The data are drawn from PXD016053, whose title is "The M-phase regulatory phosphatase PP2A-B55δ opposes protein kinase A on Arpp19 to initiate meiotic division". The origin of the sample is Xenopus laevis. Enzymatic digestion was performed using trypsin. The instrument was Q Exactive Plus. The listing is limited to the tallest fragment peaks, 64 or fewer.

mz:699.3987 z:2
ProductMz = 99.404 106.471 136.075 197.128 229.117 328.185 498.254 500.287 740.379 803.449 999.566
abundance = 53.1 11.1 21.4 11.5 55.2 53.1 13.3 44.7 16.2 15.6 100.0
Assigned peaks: 197.13: int PV, 229.12: b2, 328.19: b3, 498.25: int PVSDV, 500.29: y9²⁺, 803.45: y7, 999.57: y9
Top hit: LDVAPVSDVIEIK (prob. 90%)
PTMs: none
Share of listed intensity explained: 74%
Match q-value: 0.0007
Order not shown by the fragments: L1-D2, P5-V6, S7-K13